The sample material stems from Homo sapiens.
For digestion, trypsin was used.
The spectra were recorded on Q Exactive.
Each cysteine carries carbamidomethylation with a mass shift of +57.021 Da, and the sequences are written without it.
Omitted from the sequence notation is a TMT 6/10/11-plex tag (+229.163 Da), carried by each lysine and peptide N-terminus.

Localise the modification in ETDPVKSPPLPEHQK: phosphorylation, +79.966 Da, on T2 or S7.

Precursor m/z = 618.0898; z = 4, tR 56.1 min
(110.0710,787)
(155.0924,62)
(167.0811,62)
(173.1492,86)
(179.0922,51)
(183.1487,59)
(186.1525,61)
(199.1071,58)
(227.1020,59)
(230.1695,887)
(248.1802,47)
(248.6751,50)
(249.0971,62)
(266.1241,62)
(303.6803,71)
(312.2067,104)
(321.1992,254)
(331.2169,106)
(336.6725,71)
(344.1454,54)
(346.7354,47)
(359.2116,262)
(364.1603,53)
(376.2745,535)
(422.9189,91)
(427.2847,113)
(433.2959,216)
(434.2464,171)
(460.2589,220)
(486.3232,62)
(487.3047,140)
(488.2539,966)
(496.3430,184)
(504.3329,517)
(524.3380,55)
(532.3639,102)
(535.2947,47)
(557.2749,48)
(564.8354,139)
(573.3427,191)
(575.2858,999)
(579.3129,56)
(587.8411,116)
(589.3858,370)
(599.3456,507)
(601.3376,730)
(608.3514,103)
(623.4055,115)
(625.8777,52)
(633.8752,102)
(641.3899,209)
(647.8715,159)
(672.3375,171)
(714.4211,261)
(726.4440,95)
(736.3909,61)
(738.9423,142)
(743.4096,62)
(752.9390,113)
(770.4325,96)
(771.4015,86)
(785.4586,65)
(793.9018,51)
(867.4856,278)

S7 carries the modification: ETDPVKS[+79.9663]PPLPEHQK. Compatible with b2 at 460.2589, b3 at 575.2858 and b4 at 672.3375: S7. Not compatible: T2.

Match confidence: confident
Annotated peaks:
mz,ion
110.0710,immonium H
199.1071,PE-CO internal
227.1020,PE internal
230.1695,cleaved tag
266.1241,HQ internal
321.1992,y3 2+
331.2169,a1
359.2116,b1
364.1603,PEH internal
376.2745,y1
434.2464,y5 2+
460.2589,b2
486.3232,y2-H2O
487.3047,y2-NH3
504.3329,y2
557.2749,b3-H2O
564.8354,b6 2+
575.2858,b3
587.8411,y8 2+
599.3456,b7-H3PO4 2+
641.3899,y3
647.8715,b8-H3PO4 2+
672.3375,b4
743.4096,a5
752.9390,b10-H3PO4 2+
770.4325,y4
771.4015,b5
867.4856,y5